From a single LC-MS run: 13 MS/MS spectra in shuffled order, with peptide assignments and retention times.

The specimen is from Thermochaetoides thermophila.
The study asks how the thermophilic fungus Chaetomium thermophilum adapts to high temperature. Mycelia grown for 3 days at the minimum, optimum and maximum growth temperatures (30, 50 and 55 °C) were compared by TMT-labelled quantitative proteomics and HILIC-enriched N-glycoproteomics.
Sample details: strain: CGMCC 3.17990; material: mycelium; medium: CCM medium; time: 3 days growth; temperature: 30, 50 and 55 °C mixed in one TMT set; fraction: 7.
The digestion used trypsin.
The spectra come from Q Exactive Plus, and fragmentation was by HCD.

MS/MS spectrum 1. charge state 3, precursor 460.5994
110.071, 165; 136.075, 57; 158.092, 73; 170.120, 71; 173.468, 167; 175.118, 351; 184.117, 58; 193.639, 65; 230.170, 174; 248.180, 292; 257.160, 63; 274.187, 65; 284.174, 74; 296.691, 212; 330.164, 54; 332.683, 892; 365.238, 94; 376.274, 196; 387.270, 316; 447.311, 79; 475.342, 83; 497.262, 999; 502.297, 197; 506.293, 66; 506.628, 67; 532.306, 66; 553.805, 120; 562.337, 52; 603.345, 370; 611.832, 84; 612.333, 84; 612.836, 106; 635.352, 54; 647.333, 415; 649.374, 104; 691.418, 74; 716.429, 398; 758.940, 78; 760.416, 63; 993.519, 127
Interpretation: (+229.16)-RYDITDIVR (prob. 0.99)
Assigned peaks: 136.075 Imm-Y; 158.092 y1-NH3; 175.118 y1; 193.639 b1++; 230.170 cleaved tag; 257.160 y2-NH3; 274.187 y2; 330.164 int DIT; 332.683 b3++; 387.270 y3; 497.262 b6++; 502.297 y4; 532.306 b2-NH3; 553.805 b7++; 603.345 y5; 647.333 b3-NH3; 716.429 y6; 760.416 b4-NH3; 993.519 b6
Retention time: 20.0 min

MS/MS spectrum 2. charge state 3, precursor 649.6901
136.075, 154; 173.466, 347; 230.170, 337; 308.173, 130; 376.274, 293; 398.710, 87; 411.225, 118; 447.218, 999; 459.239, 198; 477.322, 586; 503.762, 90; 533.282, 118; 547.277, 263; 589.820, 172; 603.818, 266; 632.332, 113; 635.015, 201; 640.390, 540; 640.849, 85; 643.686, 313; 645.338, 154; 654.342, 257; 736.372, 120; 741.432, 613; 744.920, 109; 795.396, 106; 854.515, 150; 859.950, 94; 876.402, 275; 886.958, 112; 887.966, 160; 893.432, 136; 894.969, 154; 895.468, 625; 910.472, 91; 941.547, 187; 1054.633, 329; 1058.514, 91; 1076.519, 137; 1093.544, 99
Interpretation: (+229.16)-NDRYDLSLTYTK(+229.16) (prob. 0.99)
Assigned peaks: 136.075 Imm-Y; 230.170 cleaved tag; 308.173 b3++; 376.274 y1; 447.218 b5++; 459.239 b2; 477.322 y2; 503.762 b6++; 547.277 b7++; 603.818 b8++; 640.390 y3; 643.686 prec-H2O+++; 645.338 b9-H2O++; 654.342 b9++; 741.432 y4; 744.920 y10++; 854.515 y5; 876.402 b5-NH3; 893.432 b5; 941.547 y6; 1054.633 y7; 1076.519 b7-NH3; 1093.544 b7
Retention time: 20.1 min

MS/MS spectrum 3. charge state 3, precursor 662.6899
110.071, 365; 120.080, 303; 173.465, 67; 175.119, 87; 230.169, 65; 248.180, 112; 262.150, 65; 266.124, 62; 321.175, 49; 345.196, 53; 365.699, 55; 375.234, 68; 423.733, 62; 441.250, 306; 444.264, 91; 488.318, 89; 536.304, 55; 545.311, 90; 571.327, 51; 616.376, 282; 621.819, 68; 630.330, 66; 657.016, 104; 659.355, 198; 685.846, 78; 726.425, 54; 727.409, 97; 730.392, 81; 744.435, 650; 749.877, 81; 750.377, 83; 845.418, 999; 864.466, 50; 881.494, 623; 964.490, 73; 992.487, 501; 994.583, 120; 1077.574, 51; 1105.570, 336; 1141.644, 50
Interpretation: (+229.16)-DVTNADFLHQQLLSR (prob. 0.99)
Assigned peaks: 110.071 Imm-H; 120.080 Imm-F; 175.119 y1; 230.169 cleaved tag; 262.150 y2; 266.124 int HQ; 345.196 b1; 375.234 y3; 441.250 y7++; 444.264 b2; 488.318 y4; 545.311 b3; 571.327 y9++; 616.376 y5; 621.819 b9++; 657.016 prec-NH3+++; 659.355 b4; 685.846 b10++; 726.425 y6-H2O; 727.409 y6-NH3; 730.392 b5; 744.435 y6; 749.877 b11++; 750.377 b11++ isotope; 845.418 b6; 864.466 y7-NH3; 881.494 y7; 964.490 a7; 992.487 b7; 994.583 y8; 1077.574 a8; 1105.570 b8; 1141.644 y9
Retention time: 23.3 min

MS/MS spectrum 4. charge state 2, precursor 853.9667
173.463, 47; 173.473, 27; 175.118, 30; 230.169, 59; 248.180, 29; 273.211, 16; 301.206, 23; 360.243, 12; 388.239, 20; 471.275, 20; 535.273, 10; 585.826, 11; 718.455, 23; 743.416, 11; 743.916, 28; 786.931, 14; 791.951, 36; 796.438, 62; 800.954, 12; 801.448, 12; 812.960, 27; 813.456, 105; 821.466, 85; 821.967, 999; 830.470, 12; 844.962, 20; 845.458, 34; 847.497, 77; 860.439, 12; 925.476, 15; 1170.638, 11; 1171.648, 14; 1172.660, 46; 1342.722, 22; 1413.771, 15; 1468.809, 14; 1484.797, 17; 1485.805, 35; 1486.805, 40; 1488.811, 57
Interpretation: (+229.16)-ASM(+15.99)PLDEWK(+229.16)R (prob. 0.99)
Assigned peaks: 175.118 y1; 230.169 cleaved tag; 273.211 a1; 301.206 b1; 360.243 a2; 388.239 b2; 471.275 b3-CH4SO; 535.273 b3; 718.455 y3; 796.438 b6-CH4SO; 821.967 prec-CH4SO++; 830.470 y4-NH3; 844.962 prec-H2O++; 845.458 prec-NH3++; 847.497 y4; 860.439 b6; 925.476 b7-CH4SO; 1172.660 y7; 1342.722 y9-CH4SO; 1468.809 b9-CH4SO
Retention time: 17.6 min

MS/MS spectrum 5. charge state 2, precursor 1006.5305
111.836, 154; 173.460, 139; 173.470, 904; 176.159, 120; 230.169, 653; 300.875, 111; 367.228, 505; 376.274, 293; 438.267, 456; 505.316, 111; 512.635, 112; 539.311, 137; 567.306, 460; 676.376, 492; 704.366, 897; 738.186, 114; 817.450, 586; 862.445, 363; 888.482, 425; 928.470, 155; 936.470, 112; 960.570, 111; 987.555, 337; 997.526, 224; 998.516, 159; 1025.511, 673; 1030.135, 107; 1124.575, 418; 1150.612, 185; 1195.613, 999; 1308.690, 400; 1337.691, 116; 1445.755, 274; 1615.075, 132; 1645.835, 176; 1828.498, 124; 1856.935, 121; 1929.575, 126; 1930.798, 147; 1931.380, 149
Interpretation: (+229.16)-HAEHIAVYGEGNEK(+229.16) (prob. 0.99)
Assigned peaks: 230.169 cleaved tag; 367.228 b1; 376.274 y1; 438.267 b2; 505.316 y2; 539.311 a3; 567.306 b3; 676.376 y4; 704.366 b4; 817.450 b5; 862.445 y6; 888.482 b6; 987.555 b7; 997.526 prec-H2O++; 1025.511 y7; 1124.575 y8; 1150.612 b8; 1195.613 y9; 1308.690 y10; 1445.755 y11; 1645.835 y13
Retention time: 10.9 min

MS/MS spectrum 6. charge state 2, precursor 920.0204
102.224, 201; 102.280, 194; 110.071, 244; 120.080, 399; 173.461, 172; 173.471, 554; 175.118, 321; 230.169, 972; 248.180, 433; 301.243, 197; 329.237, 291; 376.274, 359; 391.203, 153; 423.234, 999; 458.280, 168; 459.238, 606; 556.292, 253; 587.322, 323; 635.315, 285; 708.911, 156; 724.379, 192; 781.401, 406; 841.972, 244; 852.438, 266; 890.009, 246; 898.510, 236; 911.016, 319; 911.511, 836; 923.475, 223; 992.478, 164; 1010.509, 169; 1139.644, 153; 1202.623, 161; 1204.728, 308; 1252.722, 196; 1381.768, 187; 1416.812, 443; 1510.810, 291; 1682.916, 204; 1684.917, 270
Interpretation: (+229.16)-VEELFK(+229.16)PDTFR (prob. 0.99)
Assigned peaks: 120.080 Imm-F; 175.118 y1; 230.169 cleaved tag; 301.243 a1; 329.237 b1; 423.234 y3; 458.280 b2; 587.322 b3; 635.315 y5; 708.911 b8++; 911.016 prec-H2O++; 911.511 prec-NH3++; 1139.644 y7; 1204.728 b6; 1252.722 y8; 1381.768 y9; 1416.812 b8; 1510.810 y10
Retention time: 26.5 min

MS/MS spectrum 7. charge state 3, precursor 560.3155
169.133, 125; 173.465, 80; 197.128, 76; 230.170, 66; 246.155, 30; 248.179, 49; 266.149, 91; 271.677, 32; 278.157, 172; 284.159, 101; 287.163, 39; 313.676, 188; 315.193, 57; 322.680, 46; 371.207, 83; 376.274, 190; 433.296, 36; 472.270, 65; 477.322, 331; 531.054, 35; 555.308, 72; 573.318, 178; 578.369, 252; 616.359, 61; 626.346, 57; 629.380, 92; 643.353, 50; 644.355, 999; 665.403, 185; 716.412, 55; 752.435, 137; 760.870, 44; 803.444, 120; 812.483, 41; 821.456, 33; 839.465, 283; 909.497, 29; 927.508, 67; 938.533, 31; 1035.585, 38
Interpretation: (+229.16)-NQTAPVSSSTTK(+229.16) (prob. 0.99)
Assigned peaks: 169.133 int PV-CO; 197.128 int PV; 230.170 cleaved tag; 266.149 int PVS-H2O; 284.159 int PVS; 376.274 y1; 472.270 b2; 477.322 y2; 555.308 b3-H2O; 573.318 b3; 578.369 y3; 616.359 a4; 626.346 b4-H2O; 644.355 b4; 665.403 y4; 752.435 y5; 821.456 y6-H2O; 839.465 y6; 909.497 b7-H2O; 927.508 b7; 938.533 y7; 1035.585 y8
Retention time: 9.7 min

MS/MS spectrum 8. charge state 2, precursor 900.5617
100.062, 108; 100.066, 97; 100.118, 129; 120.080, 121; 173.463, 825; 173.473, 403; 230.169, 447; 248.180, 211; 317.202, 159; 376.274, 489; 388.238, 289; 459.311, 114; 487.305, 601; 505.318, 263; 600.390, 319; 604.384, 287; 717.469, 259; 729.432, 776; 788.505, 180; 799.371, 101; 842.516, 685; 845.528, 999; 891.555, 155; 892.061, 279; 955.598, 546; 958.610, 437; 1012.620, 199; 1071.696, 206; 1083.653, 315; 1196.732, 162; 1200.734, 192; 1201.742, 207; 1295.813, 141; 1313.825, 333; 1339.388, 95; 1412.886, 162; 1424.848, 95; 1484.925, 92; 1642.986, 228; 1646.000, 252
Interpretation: (+229.16)-SAVLELLGALVEK(+229.16) (prob. 0.99)
Assigned peaks: 230.169 cleaved tag; 317.202 b1; 376.274 y1; 388.238 b2; 459.311 a3; 487.305 b3; 505.318 y2; 600.390 b4; 604.384 y3; 717.469 y4; 729.432 b5; 788.505 y5; 842.516 b6; 845.528 y6; 891.555 prec-H2O++; 892.061 prec-H2O++ isotope; 955.598 b7; 958.610 y7; 1012.620 b8; 1071.696 y8; 1083.653 b9; 1196.732 b10; 1200.734 y9; 1201.742 y9 isotope; 1295.813 b11; 1313.825 y10; 1412.886 y11; 1424.848 b12
Retention time: 38.0 min

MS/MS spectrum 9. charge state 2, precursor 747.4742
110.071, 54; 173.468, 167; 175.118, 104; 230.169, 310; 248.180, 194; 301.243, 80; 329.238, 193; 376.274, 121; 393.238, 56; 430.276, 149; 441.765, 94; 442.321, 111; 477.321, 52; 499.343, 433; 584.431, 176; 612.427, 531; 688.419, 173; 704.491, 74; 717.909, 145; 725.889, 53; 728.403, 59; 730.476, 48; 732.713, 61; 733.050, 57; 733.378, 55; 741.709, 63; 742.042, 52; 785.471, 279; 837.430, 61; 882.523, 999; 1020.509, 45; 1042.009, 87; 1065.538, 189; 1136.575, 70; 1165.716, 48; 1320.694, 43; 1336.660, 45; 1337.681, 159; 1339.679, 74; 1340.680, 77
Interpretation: (+229.16)-VIGIPPPNTK(+229.16) (prob. 0.99)
Assigned peaks: 230.169 cleaved tag; 301.243 a1; 329.238 b1; 376.274 y1; 393.238 y5++; 441.765 y6++; 442.321 b2; 477.321 y2; 499.343 b3; 584.431 a4; 612.427 b4; 688.419 y4; 785.471 y5; 882.523 y6; 1165.716 y9
Retention time: 21.1 min

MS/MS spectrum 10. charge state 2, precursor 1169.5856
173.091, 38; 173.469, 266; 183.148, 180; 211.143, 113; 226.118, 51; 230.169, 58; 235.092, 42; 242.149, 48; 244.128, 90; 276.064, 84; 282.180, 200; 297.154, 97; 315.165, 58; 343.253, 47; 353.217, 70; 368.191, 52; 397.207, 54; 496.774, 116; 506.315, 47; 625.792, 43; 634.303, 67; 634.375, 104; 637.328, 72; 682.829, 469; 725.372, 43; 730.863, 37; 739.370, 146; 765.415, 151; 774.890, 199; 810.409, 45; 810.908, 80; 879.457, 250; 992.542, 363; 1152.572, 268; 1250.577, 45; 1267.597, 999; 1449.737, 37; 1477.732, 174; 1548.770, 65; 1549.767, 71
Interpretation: (+229.16)-IYQMNLC(+57.02)DPIAAATAAVASE (prob. 0.99)
Assigned peaks: 173.091 int AT; 183.148 int PI-CO; 211.143 int PI; 226.118 int AAT-H2O; 230.169 cleaved tag; 235.092 y2; 242.149 int AAV; 244.128 int AAT; 276.064 int C(+57.02)D; 282.180 int PIA; 315.165 int AAAT; 343.253 b1; 353.217 int PIAA; 397.207 int DPIA; 506.315 b2; 634.375 b3; 765.415 b4; 879.457 b5; 992.542 b6; 1152.572 b7; 1250.577 b8-NH3; 1267.597 b8; 1449.737 a10; 1477.732 b10; 1548.770 b11; 1549.767 b11 isotope
Retention time: 35.7 min

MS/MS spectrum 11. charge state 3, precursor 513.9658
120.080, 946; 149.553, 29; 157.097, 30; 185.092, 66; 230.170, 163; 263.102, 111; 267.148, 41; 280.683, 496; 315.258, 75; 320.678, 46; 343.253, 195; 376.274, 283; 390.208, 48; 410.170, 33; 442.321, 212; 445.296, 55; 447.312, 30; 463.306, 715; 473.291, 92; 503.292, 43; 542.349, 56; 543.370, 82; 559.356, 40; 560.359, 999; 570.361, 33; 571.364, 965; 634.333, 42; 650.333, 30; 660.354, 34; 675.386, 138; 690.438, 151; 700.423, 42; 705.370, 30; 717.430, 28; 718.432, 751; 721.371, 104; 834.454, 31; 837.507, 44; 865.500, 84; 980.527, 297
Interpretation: (+229.16)-IVEFFDPSK(+229.16) (prob. 0.99)
Assigned peaks: 120.080 Imm-F; 157.097 int PS-CO; 185.092 int PS; 230.170 cleaved tag; 263.102 int FD; 280.683 y3++; 315.258 a1; 343.253 b1; 376.274 y1; 410.170 int FFD; 442.321 b2; 445.296 y2-H2O; 463.306 y2; 542.349 y3-H2O; 543.370 a3; 560.359 y3; 571.364 b3; 675.386 y4; 690.438 a4; 700.423 b4-H2O; 718.432 b4; 837.507 a5; 865.500 b5; 980.527 b6
Further peaks fit a co-eluting peptide: (+229.16)-FDTGALAMITGGR [z=3] - 390.208 y4; 503.292 y5; 634.333 y6; 650.333 b4; 705.370 y7; 721.371 b5; 834.454 b6
Retention time: 32.0 min

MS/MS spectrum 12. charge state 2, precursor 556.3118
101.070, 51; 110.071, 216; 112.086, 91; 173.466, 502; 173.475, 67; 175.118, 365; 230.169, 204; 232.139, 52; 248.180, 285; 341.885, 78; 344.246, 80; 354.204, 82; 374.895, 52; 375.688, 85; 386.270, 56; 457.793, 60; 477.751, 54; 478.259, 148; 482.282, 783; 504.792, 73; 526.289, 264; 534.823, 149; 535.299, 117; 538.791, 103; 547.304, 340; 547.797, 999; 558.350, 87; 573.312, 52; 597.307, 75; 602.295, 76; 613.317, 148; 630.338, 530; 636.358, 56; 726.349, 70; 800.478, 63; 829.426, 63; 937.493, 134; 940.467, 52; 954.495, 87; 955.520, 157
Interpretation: (+229.16)-REDHLGR (prob. 0.98)
Assigned peaks: 110.071 Imm-H; 112.086 Imm-R-NH3; 175.118 y1; 230.169 cleaved tag; 232.139 y2; 375.688 b4-NH3++; 386.270 b1; 482.282 y4; 547.304 prec-H2O++; 547.797 prec-NH3++; 597.307 y5; 613.317 b3-NH3; 630.338 b3; 726.349 y6; 937.493 b6
Retention time: 6.1 min

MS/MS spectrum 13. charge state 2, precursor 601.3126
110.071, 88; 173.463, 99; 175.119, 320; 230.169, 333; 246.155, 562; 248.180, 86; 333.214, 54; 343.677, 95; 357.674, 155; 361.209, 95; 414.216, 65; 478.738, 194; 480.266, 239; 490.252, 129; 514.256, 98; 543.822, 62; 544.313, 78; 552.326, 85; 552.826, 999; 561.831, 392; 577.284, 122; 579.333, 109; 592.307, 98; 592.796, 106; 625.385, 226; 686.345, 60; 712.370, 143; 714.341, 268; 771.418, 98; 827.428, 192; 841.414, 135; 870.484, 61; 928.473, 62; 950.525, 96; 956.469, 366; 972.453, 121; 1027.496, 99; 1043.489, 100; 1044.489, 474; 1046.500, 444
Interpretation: (+229.16)-MESHLEAR (prob. 0.99)
Assigned peaks: 110.071 Imm-H; 175.119 y1; 230.169 cleaved tag; 246.155 y2; 333.214 a1; 357.674 b4++; 361.209 b1; 414.216 b5++; 478.738 b6++; 490.252 b2; 514.256 b7++; 577.284 b3; 592.307 prec-H2O++; 592.796 prec-NH3++; 686.345 a4; 712.370 y6; 714.341 b4; 827.428 b5; 841.414 y7; 928.473 a6; 956.469 b6; 1027.496 b7
Retention time: 9.4 min